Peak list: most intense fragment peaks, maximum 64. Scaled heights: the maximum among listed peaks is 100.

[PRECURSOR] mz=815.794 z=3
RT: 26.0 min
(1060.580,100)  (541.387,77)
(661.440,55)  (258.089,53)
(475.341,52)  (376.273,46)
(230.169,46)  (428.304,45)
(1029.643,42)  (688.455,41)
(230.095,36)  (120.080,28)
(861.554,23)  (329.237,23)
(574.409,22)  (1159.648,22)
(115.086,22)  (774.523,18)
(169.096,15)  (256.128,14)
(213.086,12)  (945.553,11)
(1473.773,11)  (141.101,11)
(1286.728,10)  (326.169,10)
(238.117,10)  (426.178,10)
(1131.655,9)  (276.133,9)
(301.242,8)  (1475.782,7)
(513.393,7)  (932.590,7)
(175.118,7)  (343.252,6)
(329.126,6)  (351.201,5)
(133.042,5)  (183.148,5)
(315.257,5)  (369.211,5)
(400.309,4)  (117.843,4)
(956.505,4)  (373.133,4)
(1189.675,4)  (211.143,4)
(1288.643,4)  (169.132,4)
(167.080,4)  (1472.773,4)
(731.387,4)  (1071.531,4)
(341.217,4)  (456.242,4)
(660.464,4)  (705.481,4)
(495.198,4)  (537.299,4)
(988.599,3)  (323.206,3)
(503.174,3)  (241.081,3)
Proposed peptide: [TMT6plex]-VVIFQEDVPC[Carbamidomethyl]PASLSVVK[TMT6plex]
Match probability: 99%
Chemical formula: C106[13C]8H187N23[15N]2O31S
Monoisotopic mass: 2444.3755 Da
Explained intensity: 85%
Backbone bonds with an ion: 16 of 17
Peak identities:
(1060.580,100)(b7)  (541.387,77)(b3)
(661.440,55)(y4)  (258.089,53)(internal PC[Carbamidomethyl])
(475.341,52)(y2)  (376.273,46)(y1)
(230.169,46)(cleaved tag)  (428.304,45)(b2)
(1029.643,42)(y8)  (688.455,41)(b4)
(230.095,36)(internal PC[Carbamidomethyl]-28)  (120.080,28)(Imm-F)
(861.554,23)(y6)  (329.237,23)(b1)
(574.409,22)(y3)  (1159.648,22)(b8)
(115.086,22)(unknown)  (774.523,18)(y5)
(169.096,15)(internal PA)  (256.128,14)(internal PAS)
(213.086,12)(unknown)  (945.553,11)(b6)
(1473.773,11)(unknown)  (141.101,11)(internal PA-28)
(1286.728,10)(y10)  (326.169,10)(unknown)
(238.117,10)(internal PAS-18)  (426.178,10)(internal PC[Carbamidomethyl]PA)
(1131.655,9)(a8)  (276.133,9)(internal FQ)
(301.242,8)(a1)  (1475.782,7)(unknown)
(513.393,7)(a3)  (932.590,7)(y7)
(175.118,7)(unknown)  (343.252,6)(unknown)
(329.126,6)(internal C[Carbamidomethyl]PA)  (351.201,5)(unknown)
(133.042,5)(Imm-C(cam))  (183.148,5)(unknown)
(315.257,5)(unknown)  (369.211,5)(internal PASL)
(400.309,4)(a2)  (117.843,4)(unknown)
(956.505,4)(unknown)  (373.133,4)(internal QED)
(1189.675,4)(y9)  (211.143,4)(unknown)
(1288.643,4)(unknown)  (169.132,4)(unknown)
(167.080,4)(unknown)  (1472.773,4)(unknown)
(731.387,4)(unknown)  (1071.531,4)(unknown)
(341.217,4)(unknown)  (456.242,4)(internal PASLS)
(660.464,4)(a4)  (705.481,4)(unknown)
(495.198,4)(unknown)  (537.299,4)(unknown)
(988.599,3)(unknown)  (323.206,3)(unknown)
(503.174,3)(unknown)  (241.081,3)(unknown)

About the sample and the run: The protease here was trypsin. Precursors were fragmented using HCD.